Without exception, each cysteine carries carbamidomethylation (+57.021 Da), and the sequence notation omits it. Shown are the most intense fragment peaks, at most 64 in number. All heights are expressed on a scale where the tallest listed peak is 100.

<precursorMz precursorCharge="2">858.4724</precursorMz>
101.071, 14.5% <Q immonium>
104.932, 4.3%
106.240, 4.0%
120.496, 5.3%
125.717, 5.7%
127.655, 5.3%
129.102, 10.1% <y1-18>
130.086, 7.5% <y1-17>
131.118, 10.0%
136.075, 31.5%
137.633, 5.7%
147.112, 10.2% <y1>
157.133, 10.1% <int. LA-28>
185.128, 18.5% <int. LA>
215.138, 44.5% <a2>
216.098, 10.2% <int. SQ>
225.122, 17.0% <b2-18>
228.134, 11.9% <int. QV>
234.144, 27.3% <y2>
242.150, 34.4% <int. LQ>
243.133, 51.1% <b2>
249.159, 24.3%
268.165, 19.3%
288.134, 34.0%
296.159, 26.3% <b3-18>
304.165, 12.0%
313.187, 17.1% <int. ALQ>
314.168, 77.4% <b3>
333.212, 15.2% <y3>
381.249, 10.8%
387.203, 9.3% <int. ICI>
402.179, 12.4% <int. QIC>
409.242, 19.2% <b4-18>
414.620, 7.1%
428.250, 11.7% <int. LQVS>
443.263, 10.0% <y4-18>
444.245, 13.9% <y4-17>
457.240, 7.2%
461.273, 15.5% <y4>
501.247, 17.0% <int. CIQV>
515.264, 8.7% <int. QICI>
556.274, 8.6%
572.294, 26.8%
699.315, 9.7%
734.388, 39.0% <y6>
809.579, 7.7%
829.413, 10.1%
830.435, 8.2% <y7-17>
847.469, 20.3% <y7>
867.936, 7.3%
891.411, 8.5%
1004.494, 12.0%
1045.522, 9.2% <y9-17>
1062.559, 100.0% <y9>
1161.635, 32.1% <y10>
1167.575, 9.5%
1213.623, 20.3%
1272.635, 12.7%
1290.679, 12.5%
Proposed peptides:
  ELALQVSQICIQVSK	99%
Chemical formula: C74H130N20O24S
Calculated mass: 1714.9288 Da
Intensity explained: 69%

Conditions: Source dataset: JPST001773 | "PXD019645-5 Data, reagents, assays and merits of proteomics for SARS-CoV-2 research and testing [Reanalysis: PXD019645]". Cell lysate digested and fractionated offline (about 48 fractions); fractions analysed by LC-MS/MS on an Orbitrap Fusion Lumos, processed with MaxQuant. The proteins underwent trypsin digestion. The mass spectrometer used for acquisition was Orbitrap Fusion Lumos.